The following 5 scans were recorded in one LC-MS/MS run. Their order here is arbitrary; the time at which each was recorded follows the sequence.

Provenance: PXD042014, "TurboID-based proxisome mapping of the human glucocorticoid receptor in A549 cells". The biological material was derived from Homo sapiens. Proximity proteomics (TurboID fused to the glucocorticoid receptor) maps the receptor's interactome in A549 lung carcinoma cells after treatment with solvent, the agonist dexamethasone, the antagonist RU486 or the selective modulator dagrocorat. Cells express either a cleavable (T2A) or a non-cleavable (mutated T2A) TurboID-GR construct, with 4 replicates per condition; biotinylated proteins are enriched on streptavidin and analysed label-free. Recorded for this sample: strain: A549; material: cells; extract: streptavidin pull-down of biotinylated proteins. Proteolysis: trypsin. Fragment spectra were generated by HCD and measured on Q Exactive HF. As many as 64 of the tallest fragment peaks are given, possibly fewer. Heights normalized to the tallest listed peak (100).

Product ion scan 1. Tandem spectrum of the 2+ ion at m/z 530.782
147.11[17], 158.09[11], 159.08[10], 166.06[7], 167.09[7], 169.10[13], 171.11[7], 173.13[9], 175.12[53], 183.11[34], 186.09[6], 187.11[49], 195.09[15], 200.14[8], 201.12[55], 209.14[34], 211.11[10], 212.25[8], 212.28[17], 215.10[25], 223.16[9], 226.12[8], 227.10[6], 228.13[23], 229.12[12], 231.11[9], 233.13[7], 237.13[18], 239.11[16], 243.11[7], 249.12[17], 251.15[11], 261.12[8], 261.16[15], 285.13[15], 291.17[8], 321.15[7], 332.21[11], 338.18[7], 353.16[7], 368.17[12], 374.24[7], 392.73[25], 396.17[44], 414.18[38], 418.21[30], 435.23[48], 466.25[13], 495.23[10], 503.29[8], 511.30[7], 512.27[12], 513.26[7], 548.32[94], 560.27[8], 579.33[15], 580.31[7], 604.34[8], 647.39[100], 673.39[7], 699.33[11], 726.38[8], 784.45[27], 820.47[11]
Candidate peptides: {"EFHVLPYR": "99%"}
Matched peaks: 175.12 = y1, 338.18 = y2, 435.23 = y3, 548.32 = y4, 647.39 = y5, 784.45 = y6, 392.73 = y6(2+), 414.18 = b3, 158.09 = y1-17, 321.15 = y2-17, 418.21 = y3-17, 396.17 = b3-18, 495.23 = b4-18, 249.12 = a2, 209.14 = internal HV-28, 233.13 = internal PY-28, 237.13 = internal HV, 261.12 = internal PY, 285.13 = internal FH
Eluted at 37.7 min

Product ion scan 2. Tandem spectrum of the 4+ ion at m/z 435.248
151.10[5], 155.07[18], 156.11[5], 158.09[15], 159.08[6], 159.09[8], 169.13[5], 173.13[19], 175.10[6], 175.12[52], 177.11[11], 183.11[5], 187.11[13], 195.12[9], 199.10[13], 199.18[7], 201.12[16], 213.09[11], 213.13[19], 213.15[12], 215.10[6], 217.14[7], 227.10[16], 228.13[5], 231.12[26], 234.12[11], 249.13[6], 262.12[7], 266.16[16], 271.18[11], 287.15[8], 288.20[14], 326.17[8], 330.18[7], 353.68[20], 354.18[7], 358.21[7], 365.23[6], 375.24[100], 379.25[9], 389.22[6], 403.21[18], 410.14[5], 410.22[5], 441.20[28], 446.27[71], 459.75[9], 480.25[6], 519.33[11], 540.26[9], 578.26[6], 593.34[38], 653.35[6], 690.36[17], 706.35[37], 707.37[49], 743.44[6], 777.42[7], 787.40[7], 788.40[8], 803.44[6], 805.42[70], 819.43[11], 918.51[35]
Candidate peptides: {"KHPEVDVLINFASLR": "99%"}
Matched peaks: 175.12 = y1, 288.20 = y2, 375.24 = y3, 446.27 = y4, 593.34 = y5, 266.16 = b2, 706.35 = b6, 353.68 = b6(2+), 805.42 = b7, 403.21 = b7(2+), 918.51 = b8, 459.75 = b8(2+), 158.09 = y1-17, 271.18 = y2-17, 358.21 = y3-17, 690.36 = y6-17, 803.44 = y7-17, 249.13 = b2-17, 777.42 = a7, 159.08 = internal AS, 173.13 = internal SL-28, 183.11 = internal SL-18, 187.11 = internal VD-28, 201.12 = internal SL, 215.10 = internal VD, 227.10 = internal PE, 228.13 = internal IN, 234.12 = internal NF-28, 262.12 = internal NF, 326.17 = internal PEV, 441.20 = internal PEVD, 540.26 = internal PEVDV, 653.35 = internal PEVDVL
Eluted at 54.4 min

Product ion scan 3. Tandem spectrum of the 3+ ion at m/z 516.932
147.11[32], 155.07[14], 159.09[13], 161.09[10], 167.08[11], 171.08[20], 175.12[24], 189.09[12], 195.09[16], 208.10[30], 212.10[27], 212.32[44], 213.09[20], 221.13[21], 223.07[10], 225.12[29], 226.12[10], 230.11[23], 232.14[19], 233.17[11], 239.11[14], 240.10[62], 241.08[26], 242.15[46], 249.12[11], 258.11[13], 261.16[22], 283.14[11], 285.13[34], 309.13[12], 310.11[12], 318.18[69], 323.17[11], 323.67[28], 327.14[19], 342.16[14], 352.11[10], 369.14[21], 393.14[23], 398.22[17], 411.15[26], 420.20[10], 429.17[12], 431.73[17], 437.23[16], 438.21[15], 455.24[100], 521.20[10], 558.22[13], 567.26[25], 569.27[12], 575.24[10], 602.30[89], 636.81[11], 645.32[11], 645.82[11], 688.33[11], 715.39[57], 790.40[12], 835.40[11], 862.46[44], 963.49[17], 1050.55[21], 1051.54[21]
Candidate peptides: {"LQQESTFLFHGNK": "99%"}
Matched peaks: 147.11 = y1, 261.16 = y2, 318.18 = y3, 455.24 = y4, 602.30 = y5, 715.39 = y6, 862.46 = y7, 431.73 = y7(2+), 963.49 = y8, 1050.55 = y9, 242.15 = b2, 437.23 = y4-18, 438.21 = y4-17, 645.32 = y11-18(2+), 645.82 = y11-17(2+), 225.12 = b2-17, 309.13 = internal HGN, 342.16 = internal FHG, 398.22 = internal LFH, 1051.54 = y9 13C
Eluted at 36.5 min

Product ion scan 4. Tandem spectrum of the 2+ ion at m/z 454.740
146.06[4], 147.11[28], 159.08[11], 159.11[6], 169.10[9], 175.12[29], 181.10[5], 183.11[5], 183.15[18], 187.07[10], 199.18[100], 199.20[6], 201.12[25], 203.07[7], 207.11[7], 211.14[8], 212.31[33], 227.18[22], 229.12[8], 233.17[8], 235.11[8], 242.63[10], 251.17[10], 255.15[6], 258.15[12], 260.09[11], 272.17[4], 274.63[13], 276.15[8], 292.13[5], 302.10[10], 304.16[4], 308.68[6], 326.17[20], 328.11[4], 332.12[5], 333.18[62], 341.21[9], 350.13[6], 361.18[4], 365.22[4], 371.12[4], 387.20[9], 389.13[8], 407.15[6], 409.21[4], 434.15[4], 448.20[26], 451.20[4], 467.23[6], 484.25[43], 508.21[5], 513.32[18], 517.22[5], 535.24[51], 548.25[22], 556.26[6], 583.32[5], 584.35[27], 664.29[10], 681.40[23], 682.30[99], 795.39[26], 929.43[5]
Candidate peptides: {"LLFSDGEK": "99%"}
Matched peaks: 147.11 = y1, 276.15 = y2, 333.18 = y3, 448.20 = y4, 535.24 = y5, 682.30 = y6, 795.39 = y7, 227.18 = b2, 258.15 = y2-18, 517.22 = y5-18, 664.29 = y6-18, 199.18 = a2, 159.08 = internal GE-28, 187.07 = internal GE, 203.07 = internal SD, 207.11 = internal FS-28, 235.11 = internal FS, 260.09 = internal SDG, 302.10 = internal DGE, 332.12 = internal FSD-18, 350.13 = internal FSD, 389.13 = internal SDGE, 407.15 = internal FSDG
Eluted at 35.4 min

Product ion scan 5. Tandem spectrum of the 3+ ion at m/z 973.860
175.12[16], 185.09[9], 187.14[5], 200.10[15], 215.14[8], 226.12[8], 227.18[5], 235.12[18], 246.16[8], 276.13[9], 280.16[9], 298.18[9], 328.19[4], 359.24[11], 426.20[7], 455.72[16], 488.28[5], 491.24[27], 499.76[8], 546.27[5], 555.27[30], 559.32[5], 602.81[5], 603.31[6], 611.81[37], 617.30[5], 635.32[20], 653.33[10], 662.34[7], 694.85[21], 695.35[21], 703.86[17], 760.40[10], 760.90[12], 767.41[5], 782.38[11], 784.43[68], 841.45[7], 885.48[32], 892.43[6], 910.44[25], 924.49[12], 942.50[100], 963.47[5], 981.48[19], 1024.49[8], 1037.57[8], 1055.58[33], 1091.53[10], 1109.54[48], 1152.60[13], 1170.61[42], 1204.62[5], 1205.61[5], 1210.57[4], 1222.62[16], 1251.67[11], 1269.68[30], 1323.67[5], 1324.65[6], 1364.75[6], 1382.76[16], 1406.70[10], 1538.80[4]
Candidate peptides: {"HPASLEFQAQITTLLVDLGTPQAEIAR": "99%"}
Matched peaks: 175.12 = y1, 246.16 = y2, 359.24 = y3, 488.28 = y4, 559.32 = y5, 280.16 = y5(2+), 784.43 = y7, 885.48 = y8, 942.50 = y9, 1055.58 = y10, 1170.61 = y11, 1269.68 = y12, 1382.76 = y13, 235.12 = b2, 635.32 = b6, 782.38 = b7, 910.44 = b8, 455.72 = b8(2+), 981.48 = b9, 491.24 = b9(2+), 1109.54 = b10, 555.27 = b10(2+), 1222.62 = b11, 611.81 = b11(2+), 1323.67 = b12, 662.34 = b12(2+), 767.41 = y7-17, 924.49 = y9-18, 1037.57 = y10-18, 1152.60 = y11-18, 1251.67 = y12-18, 1364.75 = y13-18, 617.30 = b6-18, 892.43 = b8-18, 963.47 = b9-18, 1091.53 = b10-18, 546.27 = b10-18(2+), 1204.62 = b11-18, 602.81 = b11-18(2+), 653.33 = b12-18(2+), 1406.70 = b13-18, 703.86 = b13-18(2+), 760.40 = b14-18(2+), 187.14 = internal IT-28, 200.10 = internal QA, 215.14 = internal IT, 226.12 = internal PQ, 227.18 = internal LL, 276.13 = internal FQ, 328.19 = internal LVD, 426.20 = internal PQAE, 603.31 = b11-18(2+) 13C, 760.90 = b14-18(2+) 13C, 1205.61 = b11-18 13C
Eluted at 72.8 min